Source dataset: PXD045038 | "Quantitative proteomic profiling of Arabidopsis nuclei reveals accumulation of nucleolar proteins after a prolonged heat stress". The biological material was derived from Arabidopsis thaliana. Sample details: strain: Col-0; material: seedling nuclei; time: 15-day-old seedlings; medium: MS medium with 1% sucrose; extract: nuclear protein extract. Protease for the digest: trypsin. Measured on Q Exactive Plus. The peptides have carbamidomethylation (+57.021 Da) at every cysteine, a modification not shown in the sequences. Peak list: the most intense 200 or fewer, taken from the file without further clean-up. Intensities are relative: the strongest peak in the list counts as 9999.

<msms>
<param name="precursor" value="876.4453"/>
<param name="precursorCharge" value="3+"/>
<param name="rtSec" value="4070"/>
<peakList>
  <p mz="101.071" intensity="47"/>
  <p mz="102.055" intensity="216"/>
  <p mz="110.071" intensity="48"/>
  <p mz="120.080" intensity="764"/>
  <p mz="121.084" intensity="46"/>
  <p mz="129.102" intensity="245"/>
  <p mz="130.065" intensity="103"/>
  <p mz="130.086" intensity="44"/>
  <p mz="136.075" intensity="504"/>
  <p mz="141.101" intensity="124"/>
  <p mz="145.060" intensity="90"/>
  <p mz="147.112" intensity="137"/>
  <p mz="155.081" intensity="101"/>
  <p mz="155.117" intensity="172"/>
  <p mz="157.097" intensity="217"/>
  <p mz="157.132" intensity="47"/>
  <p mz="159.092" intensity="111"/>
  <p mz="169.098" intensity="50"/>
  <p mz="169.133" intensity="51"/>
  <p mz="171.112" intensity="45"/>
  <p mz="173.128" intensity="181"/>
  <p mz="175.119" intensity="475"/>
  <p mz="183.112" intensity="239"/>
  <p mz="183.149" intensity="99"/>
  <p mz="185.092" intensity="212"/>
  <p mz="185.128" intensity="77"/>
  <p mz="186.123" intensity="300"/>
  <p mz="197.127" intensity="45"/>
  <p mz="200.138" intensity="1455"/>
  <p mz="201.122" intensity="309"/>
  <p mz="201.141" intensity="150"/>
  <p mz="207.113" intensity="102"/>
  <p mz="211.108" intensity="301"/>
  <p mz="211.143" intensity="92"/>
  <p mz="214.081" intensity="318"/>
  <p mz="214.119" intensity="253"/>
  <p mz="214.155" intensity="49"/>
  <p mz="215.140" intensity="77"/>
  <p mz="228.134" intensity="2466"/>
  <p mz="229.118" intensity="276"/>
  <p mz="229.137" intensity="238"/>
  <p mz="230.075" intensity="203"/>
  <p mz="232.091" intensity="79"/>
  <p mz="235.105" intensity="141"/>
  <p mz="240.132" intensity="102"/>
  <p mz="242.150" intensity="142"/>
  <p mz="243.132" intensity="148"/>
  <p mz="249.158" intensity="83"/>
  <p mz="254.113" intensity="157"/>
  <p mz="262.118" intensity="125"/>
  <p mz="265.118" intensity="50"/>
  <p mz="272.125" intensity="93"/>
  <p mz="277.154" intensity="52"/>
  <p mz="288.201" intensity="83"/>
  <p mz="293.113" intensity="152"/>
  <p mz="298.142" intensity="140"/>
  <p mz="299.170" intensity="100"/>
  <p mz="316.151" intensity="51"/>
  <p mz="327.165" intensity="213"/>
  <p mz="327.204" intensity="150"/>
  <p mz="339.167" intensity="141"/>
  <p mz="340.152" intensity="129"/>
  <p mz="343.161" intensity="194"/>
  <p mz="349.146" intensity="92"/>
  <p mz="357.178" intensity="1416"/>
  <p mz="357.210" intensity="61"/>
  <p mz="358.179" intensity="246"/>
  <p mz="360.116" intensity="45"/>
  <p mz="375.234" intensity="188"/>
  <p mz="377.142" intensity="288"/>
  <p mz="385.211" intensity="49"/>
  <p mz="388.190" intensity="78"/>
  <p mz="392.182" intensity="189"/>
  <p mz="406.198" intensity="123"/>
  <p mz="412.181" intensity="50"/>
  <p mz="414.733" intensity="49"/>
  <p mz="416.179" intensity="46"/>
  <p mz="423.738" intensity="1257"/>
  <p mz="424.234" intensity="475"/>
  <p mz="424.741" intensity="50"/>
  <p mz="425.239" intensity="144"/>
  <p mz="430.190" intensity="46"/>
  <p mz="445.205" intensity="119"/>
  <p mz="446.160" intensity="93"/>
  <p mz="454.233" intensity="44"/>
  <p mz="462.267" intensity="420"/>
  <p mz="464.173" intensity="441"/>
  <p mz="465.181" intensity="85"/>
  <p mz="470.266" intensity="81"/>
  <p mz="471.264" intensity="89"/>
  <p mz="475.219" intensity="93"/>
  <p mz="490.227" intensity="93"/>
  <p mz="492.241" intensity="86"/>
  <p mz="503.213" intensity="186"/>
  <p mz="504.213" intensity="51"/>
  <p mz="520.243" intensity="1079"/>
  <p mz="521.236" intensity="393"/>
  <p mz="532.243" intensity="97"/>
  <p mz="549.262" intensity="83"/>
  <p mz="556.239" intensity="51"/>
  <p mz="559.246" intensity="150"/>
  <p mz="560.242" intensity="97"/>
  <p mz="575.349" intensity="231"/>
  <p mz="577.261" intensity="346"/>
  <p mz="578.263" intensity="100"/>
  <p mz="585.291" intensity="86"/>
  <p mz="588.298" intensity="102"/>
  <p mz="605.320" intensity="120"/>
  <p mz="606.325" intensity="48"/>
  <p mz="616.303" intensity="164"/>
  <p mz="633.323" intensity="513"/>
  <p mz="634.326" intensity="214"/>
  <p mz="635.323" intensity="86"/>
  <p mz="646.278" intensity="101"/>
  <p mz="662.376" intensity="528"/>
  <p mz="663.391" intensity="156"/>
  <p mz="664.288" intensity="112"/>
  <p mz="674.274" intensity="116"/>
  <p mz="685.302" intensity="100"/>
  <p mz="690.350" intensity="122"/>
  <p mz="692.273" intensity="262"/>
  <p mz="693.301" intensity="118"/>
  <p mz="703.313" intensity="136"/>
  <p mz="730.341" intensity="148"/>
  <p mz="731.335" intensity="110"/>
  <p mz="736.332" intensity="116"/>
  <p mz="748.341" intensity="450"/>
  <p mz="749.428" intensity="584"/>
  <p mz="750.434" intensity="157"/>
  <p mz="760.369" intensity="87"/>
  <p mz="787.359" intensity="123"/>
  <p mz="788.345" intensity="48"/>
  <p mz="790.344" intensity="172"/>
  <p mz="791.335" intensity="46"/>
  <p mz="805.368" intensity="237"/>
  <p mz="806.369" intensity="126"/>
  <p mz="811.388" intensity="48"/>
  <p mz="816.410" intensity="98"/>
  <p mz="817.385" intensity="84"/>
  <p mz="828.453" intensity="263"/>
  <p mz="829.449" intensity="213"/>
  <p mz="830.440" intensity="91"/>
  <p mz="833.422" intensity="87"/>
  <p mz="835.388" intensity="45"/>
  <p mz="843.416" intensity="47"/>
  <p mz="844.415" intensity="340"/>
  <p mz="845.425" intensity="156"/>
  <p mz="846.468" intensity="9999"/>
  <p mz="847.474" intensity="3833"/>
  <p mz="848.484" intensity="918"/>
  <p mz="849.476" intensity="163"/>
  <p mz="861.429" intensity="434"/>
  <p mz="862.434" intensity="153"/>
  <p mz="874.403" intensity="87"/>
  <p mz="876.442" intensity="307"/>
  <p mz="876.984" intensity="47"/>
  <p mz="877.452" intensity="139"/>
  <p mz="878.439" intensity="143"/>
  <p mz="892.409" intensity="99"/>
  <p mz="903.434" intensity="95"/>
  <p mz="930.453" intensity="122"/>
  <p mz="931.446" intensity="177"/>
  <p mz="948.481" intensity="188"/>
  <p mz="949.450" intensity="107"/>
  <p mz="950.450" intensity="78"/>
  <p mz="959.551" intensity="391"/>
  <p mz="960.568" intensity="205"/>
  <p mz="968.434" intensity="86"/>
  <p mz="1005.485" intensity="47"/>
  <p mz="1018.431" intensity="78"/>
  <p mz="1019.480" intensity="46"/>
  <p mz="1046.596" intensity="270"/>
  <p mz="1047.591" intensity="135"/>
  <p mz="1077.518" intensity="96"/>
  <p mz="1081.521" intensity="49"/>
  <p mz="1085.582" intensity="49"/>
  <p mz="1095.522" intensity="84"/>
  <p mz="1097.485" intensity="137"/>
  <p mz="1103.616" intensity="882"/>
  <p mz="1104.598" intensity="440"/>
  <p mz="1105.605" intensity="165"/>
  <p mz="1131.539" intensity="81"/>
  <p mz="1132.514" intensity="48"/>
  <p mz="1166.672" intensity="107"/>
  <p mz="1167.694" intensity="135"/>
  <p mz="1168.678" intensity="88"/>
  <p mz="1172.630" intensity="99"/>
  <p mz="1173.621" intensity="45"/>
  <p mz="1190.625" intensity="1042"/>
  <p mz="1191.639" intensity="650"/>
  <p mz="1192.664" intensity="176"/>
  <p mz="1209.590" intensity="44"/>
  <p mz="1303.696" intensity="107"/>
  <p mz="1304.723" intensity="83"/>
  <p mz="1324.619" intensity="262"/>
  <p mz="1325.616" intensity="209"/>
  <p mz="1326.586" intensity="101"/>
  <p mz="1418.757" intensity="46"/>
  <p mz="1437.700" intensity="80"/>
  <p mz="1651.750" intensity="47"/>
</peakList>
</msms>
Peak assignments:
y(1) 175.119
y(2) 288.201
y(3) 375.234
y(4) 462.267
y(5) 575.349
y(6) 662.376
y(7) 749.428
y(8) 846.468
y(8)^2 423.738
y(9) 959.551
y(10) 1046.596
y(11) 1103.616
y(12) 1190.625
y(13) 1303.696
y(14) 1418.757
b(2) 228.134
b(3) 357.178
b(4) 520.243
b(5) 633.323
b(6) 748.341
b(7) 861.429
b(8) 948.481
b(9) 1095.522
b(10) 1209.590
b(11) 1324.619
b(12) 1437.700
y(8)-H2O 828.453
y(8)-H2O^2 414.733
y(11)-H2O 1085.582
y(12)-H2O 1172.630
b(2)-NH3 211.108
b(3)-H2O 339.167
b(3)-NH3 340.152
b(4)-NH3 503.213
b(5)-NH3 616.303
b(6)-H2O 730.341
b(6)-NH3 731.335
b(7)-H2O 843.416
b(7)-NH3 844.415
b(8)-H2O 930.453
b(8)-NH3 931.446
b(9)-H2O 1077.518
b(15)-NH3 1651.750
a(2) 200.138
p^3 876.442
internal SG 145.060
internal PS-CO 157.097
internal LS-CO 173.128
internal LS-H2O 183.112
internal IP-CO 183.149
internal PS 185.092
internal LS 201.122
internal IP 211.143
internal SGS-H2O 214.081
internal LE-CO 215.140
internal ID 229.118
internal ND 230.075
internal SGS 232.091
internal LE 243.132
internal YI-CO 249.158
internal PSS-H2O 254.113
internal FN 262.118
internal EY-CO 265.118
internal PSS 272.125
internal YI 277.154
internal EY 293.113
internal DLS-H2O 298.142
internal DLS 316.151
internal NDL 343.161
internal SIPS 385.211
internal YID 392.182
internal LEY 406.198
internal FNDL 490.227
E immonium 102.055
F immonium 120.080
Y immonium 136.075
F immonium M+1 121.084
a(2) M+1 201.141
b(2) M+1 229.137
b(3) M+1 358.179
b(4)-NH3 M+1 504.213
b(5) M+1 634.326
y(7) M+1 750.434
b(7)-NH3 M+1 845.425
y(8) M+1 847.474
y(8) M+2 848.484
b(7) M+1 862.434
y(10) M+1 1047.591
b(11) M+1 1325.616
Top candidate: NLEYIDLSFNDLSGSIPSSLSSLR
Probability: 0.99
Monoisotopic mass: 2626.3126 Da
Intensity explained: 74%
Order not shown by the fragments: N1-L2